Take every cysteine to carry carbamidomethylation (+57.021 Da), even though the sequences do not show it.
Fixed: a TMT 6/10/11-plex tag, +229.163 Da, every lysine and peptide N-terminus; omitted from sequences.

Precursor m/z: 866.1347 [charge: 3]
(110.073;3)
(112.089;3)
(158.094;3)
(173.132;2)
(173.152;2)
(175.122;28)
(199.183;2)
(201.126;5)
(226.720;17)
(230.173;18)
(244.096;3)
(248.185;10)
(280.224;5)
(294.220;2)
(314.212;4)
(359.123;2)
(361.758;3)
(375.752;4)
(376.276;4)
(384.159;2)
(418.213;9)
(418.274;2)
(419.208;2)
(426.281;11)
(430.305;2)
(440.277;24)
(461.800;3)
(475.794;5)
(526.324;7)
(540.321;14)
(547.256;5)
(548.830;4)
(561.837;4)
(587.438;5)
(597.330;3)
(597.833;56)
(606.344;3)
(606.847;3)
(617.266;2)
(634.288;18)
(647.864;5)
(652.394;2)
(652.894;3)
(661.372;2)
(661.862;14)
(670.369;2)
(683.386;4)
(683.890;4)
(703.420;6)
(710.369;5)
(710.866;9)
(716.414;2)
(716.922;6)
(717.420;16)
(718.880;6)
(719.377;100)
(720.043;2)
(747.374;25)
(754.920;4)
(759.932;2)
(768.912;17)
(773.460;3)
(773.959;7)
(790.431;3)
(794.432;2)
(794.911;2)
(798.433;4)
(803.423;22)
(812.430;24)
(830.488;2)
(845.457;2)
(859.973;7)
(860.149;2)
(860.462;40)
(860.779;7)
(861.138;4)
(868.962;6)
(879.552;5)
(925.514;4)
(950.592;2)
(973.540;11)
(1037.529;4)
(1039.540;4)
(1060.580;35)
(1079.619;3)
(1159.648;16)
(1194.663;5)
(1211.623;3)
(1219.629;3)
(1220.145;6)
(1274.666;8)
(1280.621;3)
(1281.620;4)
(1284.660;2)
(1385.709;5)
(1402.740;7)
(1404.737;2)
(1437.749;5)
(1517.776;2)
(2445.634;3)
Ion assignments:
y1 175.122
y3 418.213
y4 547.256
y5 634.288
y6 747.374
y7 860.462
y8 973.540
y9 1060.580
y10 1159.648
y11 1274.666
y12 1402.740
y13 1517.776
b1 587.438
b1++ 294.220
b2++ 375.752
b3 879.552
b3++ 440.277
b4 950.592
b4++ 475.794
b5 1079.619
b5++ 540.321
b6 1194.663
b6++ 597.833
b7++ 661.862
b8 1437.749
b8++ 719.377
b9++ 768.912
b10++ 812.430
b11++ 868.962
b12++ 925.514
y1-NH3 158.094
y5-NH3 617.266
y12-NH3 1385.709
b8-H2O++ 710.369
b8-NH3++ 710.866
b10-H2O++ 803.423
b11-H2O++ 859.973
int(SL-CO) 173.132
int(SL) 201.126
int(DQ) 244.096
int(SLL) 314.212
int(DQD) 359.123
R-NH3 immonium 112.089
cleaved tag 230.173
Proposed sequence: KYEAEDQDVSLLLSEQDR
ID confidence: confident, 99%
Runners-up: nothing close
Molecular formula: C106[13C]8H184N26[15N]2O40
Calculated monoisotopic mass: 2595.3434 Da
Precursor mass error: +15.0 ppm
Matched intensity: 72%
Bonds covered: 16 of 17
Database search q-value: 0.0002
Observed mass: 2595.382 Da
Order not shown by the fragments: Q16-D17

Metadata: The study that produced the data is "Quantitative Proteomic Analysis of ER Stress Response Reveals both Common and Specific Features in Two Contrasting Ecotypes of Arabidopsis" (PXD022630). Sample origin: Arabidopsis thaliana. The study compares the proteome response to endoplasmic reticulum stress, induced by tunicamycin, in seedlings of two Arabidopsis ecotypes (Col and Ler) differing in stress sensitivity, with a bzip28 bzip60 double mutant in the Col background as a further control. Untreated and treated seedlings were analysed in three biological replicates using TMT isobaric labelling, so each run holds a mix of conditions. Experimental condition: material: whole seedlings. Proteins were proteolysed with trypsin. Recorded with HCD fragmentation (instrument: Q Exactive).